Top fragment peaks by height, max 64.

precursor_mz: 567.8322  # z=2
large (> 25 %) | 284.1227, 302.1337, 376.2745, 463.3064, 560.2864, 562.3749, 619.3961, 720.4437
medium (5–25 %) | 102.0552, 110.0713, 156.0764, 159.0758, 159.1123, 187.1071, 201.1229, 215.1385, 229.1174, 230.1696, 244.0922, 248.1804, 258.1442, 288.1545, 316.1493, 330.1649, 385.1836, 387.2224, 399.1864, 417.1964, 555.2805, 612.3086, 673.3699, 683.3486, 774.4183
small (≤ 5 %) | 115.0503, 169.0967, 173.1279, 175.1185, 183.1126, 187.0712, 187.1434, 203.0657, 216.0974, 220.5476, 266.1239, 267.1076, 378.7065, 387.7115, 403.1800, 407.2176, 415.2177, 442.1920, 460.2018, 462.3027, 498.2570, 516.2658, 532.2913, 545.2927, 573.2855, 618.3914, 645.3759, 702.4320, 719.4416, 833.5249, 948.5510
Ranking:
1) VSDITGVSK[TMT6plex]: confident
Calculated mass: 1133.6495 Da; Error: +0.3 ppm; Share of listed intensity explained: 74%; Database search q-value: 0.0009; From protein: Formate dehydrogenase-N subunit alpha (fdnG, A0ABX6NIA5); Location: 368-376
Ions assigned: 463.3064 = y2 | 619.3961 = y4 | 720.4437 = y5 | 302.1337 = b3 | 284.1227 = b3-18 | 376.2745 = y1 | 562.3749 = y3 | 201.1229 = internal DI-28 | 387.2224 = a4 | 230.1696 = whole tag | 187.1071 = b2 | 215.1385 = internal IT | 159.1123 = a2 | 417.1964 = internal SDIT | 555.2805 = b6-18 | 258.1442 = internal TGV | 316.1493 = internal SDI | 229.1174 = internal DI | 159.0758 = internal TG | 330.1649 = internal DIT | 833.5249 = y6 | 415.2177 = b4 | 498.2570 = b5-18 | 203.0657 = internal SD | 573.2855 = b6 | 702.4320 = y5-18 | 948.5510 = y7 | 516.2658 = b5 | 187.1434 = internal IT-28 | 169.0967 = b2-18 | 545.2927 = a6

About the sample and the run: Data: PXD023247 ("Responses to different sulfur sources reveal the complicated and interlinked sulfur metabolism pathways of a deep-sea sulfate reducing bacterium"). The sample is from Oceanidesulfovibrio marinus. Experimental condition: run type: fraction series; strain: CS1; material: cells. The peptides result from digestion with trypsin. Mass spectrometer Q Exactive Plus, fragmentation HCD.